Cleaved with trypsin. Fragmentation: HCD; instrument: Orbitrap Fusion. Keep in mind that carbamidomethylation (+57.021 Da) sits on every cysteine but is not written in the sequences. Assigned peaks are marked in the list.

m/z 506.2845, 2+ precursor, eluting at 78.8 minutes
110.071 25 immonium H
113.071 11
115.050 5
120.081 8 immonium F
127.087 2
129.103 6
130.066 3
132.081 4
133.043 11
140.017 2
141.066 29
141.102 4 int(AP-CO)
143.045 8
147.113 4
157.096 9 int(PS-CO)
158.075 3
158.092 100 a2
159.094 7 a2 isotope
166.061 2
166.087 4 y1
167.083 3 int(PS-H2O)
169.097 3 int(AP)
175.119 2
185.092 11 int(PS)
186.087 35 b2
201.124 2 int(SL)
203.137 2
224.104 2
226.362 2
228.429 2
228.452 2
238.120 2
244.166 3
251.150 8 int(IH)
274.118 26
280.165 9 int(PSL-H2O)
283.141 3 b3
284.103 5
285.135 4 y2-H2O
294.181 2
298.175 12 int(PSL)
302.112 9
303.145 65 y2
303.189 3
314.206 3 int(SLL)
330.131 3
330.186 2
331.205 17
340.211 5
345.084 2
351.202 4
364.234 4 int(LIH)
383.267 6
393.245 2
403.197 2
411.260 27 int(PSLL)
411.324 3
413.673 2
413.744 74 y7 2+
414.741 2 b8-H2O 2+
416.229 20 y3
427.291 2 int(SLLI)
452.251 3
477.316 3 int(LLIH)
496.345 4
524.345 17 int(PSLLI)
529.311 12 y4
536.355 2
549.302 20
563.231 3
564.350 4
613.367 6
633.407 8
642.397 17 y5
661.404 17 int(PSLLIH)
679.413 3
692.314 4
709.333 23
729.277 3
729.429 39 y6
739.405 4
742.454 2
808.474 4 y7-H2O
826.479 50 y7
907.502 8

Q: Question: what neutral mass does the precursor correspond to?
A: Applying (m/z − 1.00728) × 2 yields 1010.554 Da.

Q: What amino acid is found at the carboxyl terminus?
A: F = phenylalanine.

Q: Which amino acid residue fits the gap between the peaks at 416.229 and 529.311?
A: With a residue mass of 113.084, leucine or isoleucine (L/I) matches the gap of 113.082.

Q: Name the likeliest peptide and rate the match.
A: NAPSLLIHF (confidence 99%)

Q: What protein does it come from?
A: V-type proton ATPase 116 kDa subunit a 1 (Atp6v0a1, P25286), residues 605 to 613.

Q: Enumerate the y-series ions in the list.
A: y1, y2, y3, y4, y5, y6 and y7.